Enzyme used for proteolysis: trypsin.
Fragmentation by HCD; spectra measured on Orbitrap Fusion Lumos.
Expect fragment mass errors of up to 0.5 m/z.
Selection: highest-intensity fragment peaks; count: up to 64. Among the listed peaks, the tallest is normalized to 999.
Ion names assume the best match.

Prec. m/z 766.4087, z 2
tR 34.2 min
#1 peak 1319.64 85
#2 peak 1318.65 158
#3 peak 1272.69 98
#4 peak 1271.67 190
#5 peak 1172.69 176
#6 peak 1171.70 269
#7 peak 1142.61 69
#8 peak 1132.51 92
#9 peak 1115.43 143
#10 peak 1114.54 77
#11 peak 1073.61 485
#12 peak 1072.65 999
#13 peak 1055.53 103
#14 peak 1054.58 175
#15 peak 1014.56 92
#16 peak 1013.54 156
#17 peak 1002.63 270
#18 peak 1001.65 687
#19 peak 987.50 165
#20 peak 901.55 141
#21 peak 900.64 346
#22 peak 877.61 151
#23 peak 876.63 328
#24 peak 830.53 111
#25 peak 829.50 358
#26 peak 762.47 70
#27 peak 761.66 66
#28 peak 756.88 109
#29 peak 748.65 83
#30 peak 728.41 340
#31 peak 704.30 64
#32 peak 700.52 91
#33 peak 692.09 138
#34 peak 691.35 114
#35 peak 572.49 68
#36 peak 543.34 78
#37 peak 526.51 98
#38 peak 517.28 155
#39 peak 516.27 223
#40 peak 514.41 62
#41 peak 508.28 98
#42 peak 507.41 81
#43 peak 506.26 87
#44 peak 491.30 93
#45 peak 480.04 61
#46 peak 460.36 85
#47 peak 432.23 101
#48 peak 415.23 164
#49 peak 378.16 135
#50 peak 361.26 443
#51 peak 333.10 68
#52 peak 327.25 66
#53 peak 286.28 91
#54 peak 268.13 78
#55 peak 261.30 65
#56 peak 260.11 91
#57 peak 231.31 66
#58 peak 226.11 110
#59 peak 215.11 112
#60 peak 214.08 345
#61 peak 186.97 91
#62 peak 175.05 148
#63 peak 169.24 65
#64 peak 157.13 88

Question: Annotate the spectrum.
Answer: y1 +R 175.05, y4 +IVE 516.27, y6 +PD 728.41, y7 +T 829.50, y7++ 415.23, y8 +A 900.64, y9 +T 1001.65, y10 +A 1072.65, y11 +V 1171.70, y12 +F 1318.65, b2 +VN 214.08, b3 +F 361.26, b4 +V 460.36, y1-H2O 157.13, y2-H2O 286.28, y10-H2O 1054.58, b5-NH3 514.41, a3 333.10, a4 432.23, y7 isotope 830.53, y9 isotope 1002.63, y10-H2O isotope 1055.53, y10 isotope 1073.61, y11 isotope 1172.69, y12 isotope 1319.64

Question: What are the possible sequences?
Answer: VNFVATATPDIVER (prob. 99%)